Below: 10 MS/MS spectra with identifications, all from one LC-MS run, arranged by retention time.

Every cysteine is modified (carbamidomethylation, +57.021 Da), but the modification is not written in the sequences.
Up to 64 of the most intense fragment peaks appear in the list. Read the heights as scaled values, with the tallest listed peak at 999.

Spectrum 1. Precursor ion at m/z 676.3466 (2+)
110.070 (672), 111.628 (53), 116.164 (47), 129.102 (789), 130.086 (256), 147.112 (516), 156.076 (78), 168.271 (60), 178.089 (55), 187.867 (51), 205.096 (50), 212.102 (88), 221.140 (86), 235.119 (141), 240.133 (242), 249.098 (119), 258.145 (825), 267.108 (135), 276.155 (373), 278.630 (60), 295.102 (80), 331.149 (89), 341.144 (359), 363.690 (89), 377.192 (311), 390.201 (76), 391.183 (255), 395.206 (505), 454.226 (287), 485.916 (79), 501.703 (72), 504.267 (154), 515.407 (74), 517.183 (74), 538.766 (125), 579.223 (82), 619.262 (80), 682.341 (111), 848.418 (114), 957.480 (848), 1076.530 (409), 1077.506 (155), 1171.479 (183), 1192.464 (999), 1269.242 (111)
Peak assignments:
mz,ion
147.112,y1 +K
276.155,y2 +E
391.183,y3 +D
504.267,y4 +L
957.480,y8
258.145,b2 +KE
395.206,b3 +H
848.418,b7
1076.530,b9 +LD
538.766,b9++
129.102,y1-H2O
130.086,y1-NH3
1077.506,y9-NH3
240.133,b2-H2O
377.192,b3-H2O
212.102,int(PN)
235.119,int(HP)
249.098,int(EH-H2O)
267.108,int(EH)
341.144,int(PNE)
454.226,int(PNEL)
682.341,int(PNELLD)
110.070,Imm-H
Possible sequences:
1) KEHPNELLDEK 99%
Calculated mass: 1350.6779 Da | Precursor error: +0.5 ppm | Bonds covered: 6 of 10 | Protein match: Inosine-5'-monophosphate dehydrogenase (HMPREF9195_00838, A0AA87TFB7) | Stretches of unproven order: K1-E2, P4-L7

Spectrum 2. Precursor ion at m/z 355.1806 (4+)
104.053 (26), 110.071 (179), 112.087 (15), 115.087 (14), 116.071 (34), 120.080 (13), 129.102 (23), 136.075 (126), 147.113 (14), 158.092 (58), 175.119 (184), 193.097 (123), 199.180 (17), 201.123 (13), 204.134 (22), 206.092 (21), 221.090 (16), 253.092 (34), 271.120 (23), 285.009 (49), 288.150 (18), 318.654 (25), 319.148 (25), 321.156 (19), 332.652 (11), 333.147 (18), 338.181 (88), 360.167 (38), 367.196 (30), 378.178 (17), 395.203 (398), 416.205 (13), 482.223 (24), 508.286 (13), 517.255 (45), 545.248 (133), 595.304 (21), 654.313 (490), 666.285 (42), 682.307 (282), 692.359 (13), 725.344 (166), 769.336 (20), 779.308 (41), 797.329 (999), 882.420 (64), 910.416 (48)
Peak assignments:
mz,ion
175.119,y1 +R
338.181,y2 +Y
395.203,y3 +G
508.286,y4 +L
288.150,b2 +MR
416.205,b3 +Q
545.248,b4 +E
682.307,b5 +H
797.329,b6 +D
910.416,b7 +L
158.092,y1-NH3
321.156,y2-NH3
378.178,y3-NH3
271.120,b2-NH3
332.652,b5-H2O++
333.147,b5-NH3++
517.255,a4
654.313,a5
769.336,a6
882.420,a7
193.097,int(GY-CO)
221.090,int(GY)
253.092,int(HD)
104.053,Imm-M
110.071,Imm-H
112.087,Imm-R-NH3
136.075,Imm-Y
Possible sequences:
1) MRQEHDLLGYR 99%
Calculated mass: 1416.6932 Da | Precursor error: +0.1 ppm | Bonds covered: 9 of 10 | Protein match: Aspartate ammonia-lyase (HMPREF9195_00168, A0AA87NP35) | Stretches of unproven order: M1-R2

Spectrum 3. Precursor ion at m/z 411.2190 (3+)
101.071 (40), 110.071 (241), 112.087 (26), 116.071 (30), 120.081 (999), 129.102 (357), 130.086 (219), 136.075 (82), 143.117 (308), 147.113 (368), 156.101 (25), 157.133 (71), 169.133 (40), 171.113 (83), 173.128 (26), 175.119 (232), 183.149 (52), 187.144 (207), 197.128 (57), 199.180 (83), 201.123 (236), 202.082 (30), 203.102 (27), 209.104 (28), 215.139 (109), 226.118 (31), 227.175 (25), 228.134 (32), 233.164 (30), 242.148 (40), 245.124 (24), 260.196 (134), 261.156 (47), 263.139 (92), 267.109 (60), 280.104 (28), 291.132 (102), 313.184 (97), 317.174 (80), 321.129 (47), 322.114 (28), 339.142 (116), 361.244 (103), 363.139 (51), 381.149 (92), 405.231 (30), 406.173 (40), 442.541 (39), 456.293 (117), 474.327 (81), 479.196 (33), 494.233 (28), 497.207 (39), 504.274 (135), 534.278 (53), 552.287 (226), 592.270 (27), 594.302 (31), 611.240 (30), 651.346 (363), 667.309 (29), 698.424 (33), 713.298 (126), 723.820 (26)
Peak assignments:
mz,ion
147.113,y1 +K
260.196,y2 +L
361.244,y3 +T
474.327,y4 +L
202.082,b2 +SN
339.142,b3 +H
497.207,b5 +AS
129.102,y1-H2O
130.086,y1-NH3
321.129,b3-H2O
322.114,b3-NH3
479.196,b5-H2O
110.071,Imm-H
120.081,Imm-F
Possible sequences:
1) SNHASNFLTLK 99%
Calculated mass: 1230.6357 Da | Precursor error: -0.4 ppm | Bonds covered: 7 of 10 | Protein match: Radical SAM core domain-containing protein (HMPREF9195_01361, A0AA87NLW0) | Stretches of unproven order: S1-N2, A4-S5, N6-F7

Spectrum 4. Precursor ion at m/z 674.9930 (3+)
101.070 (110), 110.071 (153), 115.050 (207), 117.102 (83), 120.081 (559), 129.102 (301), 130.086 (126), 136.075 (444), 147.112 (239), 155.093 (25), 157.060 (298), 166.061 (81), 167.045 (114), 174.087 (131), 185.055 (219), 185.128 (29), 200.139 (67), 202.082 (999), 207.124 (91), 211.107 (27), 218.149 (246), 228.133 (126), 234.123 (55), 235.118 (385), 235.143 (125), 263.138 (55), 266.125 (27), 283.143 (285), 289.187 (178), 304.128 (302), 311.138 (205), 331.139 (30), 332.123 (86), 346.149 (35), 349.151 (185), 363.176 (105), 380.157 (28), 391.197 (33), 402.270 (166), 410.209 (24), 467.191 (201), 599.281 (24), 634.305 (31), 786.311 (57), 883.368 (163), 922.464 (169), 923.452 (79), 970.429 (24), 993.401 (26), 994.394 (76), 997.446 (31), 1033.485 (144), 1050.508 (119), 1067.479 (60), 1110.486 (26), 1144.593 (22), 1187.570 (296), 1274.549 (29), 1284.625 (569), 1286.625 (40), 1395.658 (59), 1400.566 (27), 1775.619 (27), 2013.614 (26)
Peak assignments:
mz,ion
147.112,y1 +K
218.149,y2 +A
289.187,y3 +A
402.270,y4 +I
922.464,y9
1050.508,y10 +Q
1187.570,y11 +H
1284.625,y12 +P
202.082,b2 +SN
349.151,b3 +F
129.102,y1-H2O
130.086,y1-NH3
200.139,y2-H2O
1033.485,y10-NH3
634.305,y12-NH3++
1395.658,y13-NH3
185.055,b2-NH3
331.139,b3-H2O
332.123,b3-NH3
174.087,a2
185.128,int(IA)
207.124,int(PH-CO)
228.133,int(VQ)
235.118,int(PH)
235.143,int(YV-CO)
263.138,int(YV)
266.125,int(HQ)
283.143,int(FY-CO)
311.138,int(FY)
363.176,int(QPH)
391.197,int(YVQ)
410.209,int(FYV)
101.070,Imm-Q
110.071,Imm-H
120.081,Imm-F
136.075,Imm-Y
Possible sequences:
1) SNFYVQPHQGFNSDIAAK 99%
Calculated mass: 2021.9595 Da | Precursor error: -1.2 ppm | Bonds covered: 10 of 17 | Protein match: D-isomer specific 2-hydroxyacid dehydrogenase NAD-binding domain-containing protein (HMPREF9195_01354, A0AA87NUD9) | Stretches of unproven order: S1-N2, Y4-Q6, G10-D14

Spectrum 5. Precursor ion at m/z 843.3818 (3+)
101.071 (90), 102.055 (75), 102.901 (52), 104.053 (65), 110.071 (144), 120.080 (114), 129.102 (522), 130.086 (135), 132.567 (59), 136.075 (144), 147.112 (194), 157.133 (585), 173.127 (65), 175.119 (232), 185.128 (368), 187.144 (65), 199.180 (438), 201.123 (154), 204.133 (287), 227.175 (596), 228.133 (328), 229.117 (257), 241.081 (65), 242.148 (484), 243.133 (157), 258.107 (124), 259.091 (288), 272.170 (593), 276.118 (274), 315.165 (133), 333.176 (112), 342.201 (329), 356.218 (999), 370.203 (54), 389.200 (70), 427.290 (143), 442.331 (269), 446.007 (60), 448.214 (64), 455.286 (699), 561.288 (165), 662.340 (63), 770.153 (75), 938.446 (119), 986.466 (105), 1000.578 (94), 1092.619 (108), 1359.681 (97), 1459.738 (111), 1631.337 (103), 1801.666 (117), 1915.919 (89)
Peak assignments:
mz,ion
147.112,y1 +K
204.133,y2 +G
333.176,y3 +E
561.288,y5 +VE
662.340,y6 +T
938.446,y8 +EF
185.128,b2 +AL
129.102,y1-H2O
130.086,y1-NH3
315.165,y3-H2O
157.133,a2
356.218,int(LLE)
101.071,Imm-Q
102.055,Imm-E
104.053,Imm-M
110.071,Imm-H
120.080,Imm-F
136.075,Imm-Y
Possible sequences:
1) ALLEDHYKDMQDMEFTVEEGK 90%
Calculated mass: 2527.1247 Da | Precursor error: -0.4 ppm | Bonds covered: 7 of 20 | Protein match: Pyruvate, phosphate dikinase (HMPREF9195_01459, A0AA87NQM2) | Stretches of unproven order: A1-L2, L3-M13, E14-F15, V17-E18

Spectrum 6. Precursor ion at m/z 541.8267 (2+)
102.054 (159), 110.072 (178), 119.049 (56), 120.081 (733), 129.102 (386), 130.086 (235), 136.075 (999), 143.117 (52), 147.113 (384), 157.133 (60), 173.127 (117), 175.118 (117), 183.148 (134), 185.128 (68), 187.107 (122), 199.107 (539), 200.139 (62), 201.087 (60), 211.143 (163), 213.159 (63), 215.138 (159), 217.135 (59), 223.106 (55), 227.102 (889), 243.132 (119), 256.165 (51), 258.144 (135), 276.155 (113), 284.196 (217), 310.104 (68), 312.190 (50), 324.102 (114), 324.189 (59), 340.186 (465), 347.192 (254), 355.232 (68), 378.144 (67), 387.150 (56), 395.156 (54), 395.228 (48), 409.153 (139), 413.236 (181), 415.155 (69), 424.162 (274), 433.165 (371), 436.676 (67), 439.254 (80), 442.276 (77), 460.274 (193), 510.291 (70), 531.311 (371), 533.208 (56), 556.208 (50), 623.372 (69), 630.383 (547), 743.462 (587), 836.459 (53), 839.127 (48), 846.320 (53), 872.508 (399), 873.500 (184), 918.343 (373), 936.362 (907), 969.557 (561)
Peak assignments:
mz,ion
147.113,y1 +K
276.155,y2 +E
347.192,y3 +A
460.274,y4 +L
531.311,y5 +A
630.383,y6 +V
743.462,y7 +I
872.508,y8 +E
969.557,y9 +P
211.143,b2 +LP
340.186,b3 +E
623.372,b6 +IVA
129.102,y1-H2O
130.086,y1-NH3
258.144,y2-H2O
183.148,a2
312.190,a3
256.165,int(ALA)
284.196,int(IVA)
355.232,int(VALA)
413.236,int(EIVA)
439.254,int(PEIV)
510.291,int(PEIVA)
102.054,Imm-E
Possible sequences:
1) LPEIVALAEK 99%
Calculated mass: 1081.6383 Da | Precursor error: +0.5 ppm | Bonds covered: 9 of 9 | Protein match: 8-amino-7-ketopelargonate synthase (HMPREF9195_00876, A0AA87NRD8) | Stretches of unproven order: none

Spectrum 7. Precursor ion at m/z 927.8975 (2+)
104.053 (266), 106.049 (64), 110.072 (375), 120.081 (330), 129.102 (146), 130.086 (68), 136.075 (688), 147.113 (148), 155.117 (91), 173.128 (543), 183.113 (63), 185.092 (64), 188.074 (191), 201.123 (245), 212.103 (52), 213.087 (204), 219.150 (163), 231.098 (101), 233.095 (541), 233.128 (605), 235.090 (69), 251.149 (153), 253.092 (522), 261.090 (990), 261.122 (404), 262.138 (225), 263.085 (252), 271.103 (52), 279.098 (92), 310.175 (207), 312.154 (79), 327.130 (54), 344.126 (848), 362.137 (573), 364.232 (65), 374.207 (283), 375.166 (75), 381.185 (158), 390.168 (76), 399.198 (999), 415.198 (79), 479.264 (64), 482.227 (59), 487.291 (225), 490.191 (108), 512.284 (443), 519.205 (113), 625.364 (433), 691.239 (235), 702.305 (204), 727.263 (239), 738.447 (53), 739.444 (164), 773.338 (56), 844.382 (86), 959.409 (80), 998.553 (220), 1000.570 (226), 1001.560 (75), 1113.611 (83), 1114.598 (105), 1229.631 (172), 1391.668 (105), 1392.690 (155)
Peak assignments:
mz,ion
147.113,y1 +K
310.175,y2 +Y
482.227,y4 +GD
702.305,y6 +GY
773.338,y7 +A
844.382,y8 +A
959.409,y9 +D
129.102,y1-H2O
130.086,y1-NH3
219.150,a2
104.053,Imm-M
120.081,Imm-F
136.075,Imm-Y
Possible sequences:
1) FVPYEEMDAAGYGDYK 90%
Calculated mass: 1853.7818 Da | Precursor error: -0.7 ppm | Bonds covered: 7 of 15 | Protein match: Multifunctional fusion protein (msrB, A0AA87NRN5) | Stretches of unproven order: F1-M7, G11-Y12, G13-D14

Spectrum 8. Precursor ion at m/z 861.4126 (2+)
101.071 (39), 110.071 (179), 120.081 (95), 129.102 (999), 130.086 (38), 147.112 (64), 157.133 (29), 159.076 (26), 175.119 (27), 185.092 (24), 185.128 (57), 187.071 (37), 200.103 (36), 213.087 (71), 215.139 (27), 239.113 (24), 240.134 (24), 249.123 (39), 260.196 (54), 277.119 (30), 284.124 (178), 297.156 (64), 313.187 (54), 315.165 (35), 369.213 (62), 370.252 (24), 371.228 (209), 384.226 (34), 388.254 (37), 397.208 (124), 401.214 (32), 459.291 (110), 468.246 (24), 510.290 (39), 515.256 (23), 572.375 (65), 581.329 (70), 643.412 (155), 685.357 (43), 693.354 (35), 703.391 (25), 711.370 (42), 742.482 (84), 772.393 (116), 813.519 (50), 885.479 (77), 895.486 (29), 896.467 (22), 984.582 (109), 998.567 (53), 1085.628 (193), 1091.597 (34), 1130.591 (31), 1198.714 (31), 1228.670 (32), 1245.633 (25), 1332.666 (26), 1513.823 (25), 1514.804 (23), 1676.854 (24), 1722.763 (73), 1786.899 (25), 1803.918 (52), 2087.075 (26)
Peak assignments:
mz,ion
175.119,y1 +R
401.214,y3 +PE
515.256,y4 +N
685.357,y6 +GI
772.393,y7 +S
885.479,y8 +L
998.567,y9 +L
277.119,b2 +FE
249.123,a2
120.081,Imm-F
Possible sequences:
1) FENSDMLLSGINPER 90%
Calculated mass: 1720.8090 Da | Precursor error: +0.9 ppm | Bonds covered: 8 of 14 | Protein match: CTP synthase (pyrG, A0AA87NRH1) | Stretches of unproven order: F1-E2, N3-M6, G10-I11, P13-E14
Further peaks fit a co-eluting peptide: EGKPDAIIALTHIDSDQKGEEITGNAVALAQIK/4 at m/z 862.21, with y1 147.112, b2 187.071, y2 260.196, b3 315.165, y3 388.254, y4 459.291, y5 572.375, y6 643.412, b7 711.370, y7 742.482, y8 813.519, b9 895.486, y10 984.582, y11 1085.628, y12 1198.714, y15 1513.823, b16 1676.854

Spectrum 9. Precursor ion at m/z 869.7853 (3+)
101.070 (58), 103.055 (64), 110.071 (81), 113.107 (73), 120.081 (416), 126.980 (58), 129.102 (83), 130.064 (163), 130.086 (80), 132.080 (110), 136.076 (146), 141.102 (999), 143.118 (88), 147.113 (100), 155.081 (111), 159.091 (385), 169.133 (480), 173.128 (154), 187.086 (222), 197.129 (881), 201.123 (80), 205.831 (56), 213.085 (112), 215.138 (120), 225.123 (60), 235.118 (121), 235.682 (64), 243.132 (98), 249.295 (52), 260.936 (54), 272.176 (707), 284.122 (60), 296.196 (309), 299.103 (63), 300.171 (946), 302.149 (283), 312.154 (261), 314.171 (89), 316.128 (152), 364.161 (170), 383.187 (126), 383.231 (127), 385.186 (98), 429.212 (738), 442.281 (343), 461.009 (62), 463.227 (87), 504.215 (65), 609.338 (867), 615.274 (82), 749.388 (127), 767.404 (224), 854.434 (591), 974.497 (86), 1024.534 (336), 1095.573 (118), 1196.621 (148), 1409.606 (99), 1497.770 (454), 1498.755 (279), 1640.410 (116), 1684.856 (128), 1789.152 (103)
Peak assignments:
mz,ion
147.113,y1 +K
609.338,y5
767.404,y7 +GT
854.434,y8 +S
1024.534,y10 +GL
1095.573,y11 +A
1196.621,y12 +T
1497.770,y15 +PGF
749.388,y15++
300.171,b2 +IW
429.212,b3 +E
129.102,y1-H2O
130.086,y1-NH3
272.176,a2
155.081,int(PG)
169.133,int(PV-CO)
173.128,int(LS-CO)
197.129,int(PV)
201.123,int(LS)
213.085,int(DP)
215.138,int(EL-CO)
225.123,int(EL-H2O)
235.118,int(PH)
243.132,int(EL)
284.122,int(ADP)
296.196,int(PVV)
302.149,int(PGF)
312.154,int(DPV)
314.171,int(ELA)
316.128,int(WE)
364.161,int(PHE)
383.231,int(PVVS)
463.227,int(PHEV)
110.071,Imm-H
120.081,Imm-F
159.091,Imm-W
Possible sequences:
1) IWELADPVVSPGFTAGLSGTPHEVK 90%
Calculated mass: 2606.3381 Da | Precursor error: -1.5 ppm | Bonds covered: 10 of 24 | Protein match: Coenzyme F420:L-glutamate ligase-like domain-containing protein (HMPREF9195_01228, A0AA87TF00) | Stretches of unproven order: I1-W2, L4-S10, P11-F13, G16-L17, G19-T20, P21-V24

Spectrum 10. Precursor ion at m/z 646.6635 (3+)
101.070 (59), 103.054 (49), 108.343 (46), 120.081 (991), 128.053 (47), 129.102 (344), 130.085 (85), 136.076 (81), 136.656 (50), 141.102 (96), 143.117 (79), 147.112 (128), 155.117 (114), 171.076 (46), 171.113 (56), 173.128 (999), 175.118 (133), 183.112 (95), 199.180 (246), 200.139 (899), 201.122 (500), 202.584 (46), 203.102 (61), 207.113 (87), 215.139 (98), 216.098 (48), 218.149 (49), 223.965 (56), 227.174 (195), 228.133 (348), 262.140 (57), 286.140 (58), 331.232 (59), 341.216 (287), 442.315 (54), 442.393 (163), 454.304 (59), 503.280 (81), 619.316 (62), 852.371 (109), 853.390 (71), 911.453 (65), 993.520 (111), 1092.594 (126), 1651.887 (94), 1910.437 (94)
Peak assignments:
mz,ion
147.112,y1 +K
218.149,y2 +A
331.232,y3 +I
503.280,y5 +GD
852.371,y8 +SM(ox)D
228.133,b2 +NI
341.216,b3 +L
454.304,b4 +I
129.102,y1-H2O
130.085,y1-NH3
201.122,y2-NH3
200.139,a2
199.180,int(IL-CO)
215.139,int(IT)
227.174,int(IL)
286.140,int(GDI)
120.081,Imm-F
Possible sequences:
1) NILIITDGVFSM(ox)DGDIAK 90%
Calculated mass: 1936.9816 Da | Precursor error: -6.7 ppm | Bonds covered: 8 of 17 | Protein match: 8-amino-7-ketopelargonate synthase (HMPREF9195_00876, A0AA87NRD8) | Stretches of unproven order: N1-I2, I5-F10, S11-D13, G14-D15

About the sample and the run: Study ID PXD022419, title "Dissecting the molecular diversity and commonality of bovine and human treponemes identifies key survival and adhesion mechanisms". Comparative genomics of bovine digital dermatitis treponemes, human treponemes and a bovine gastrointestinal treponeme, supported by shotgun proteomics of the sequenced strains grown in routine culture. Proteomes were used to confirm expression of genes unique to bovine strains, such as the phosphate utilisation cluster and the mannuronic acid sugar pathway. Sample details: material: cell pellet. The enzyme used for digestion was trypsin. What were the spectra measured on? Q Exactive.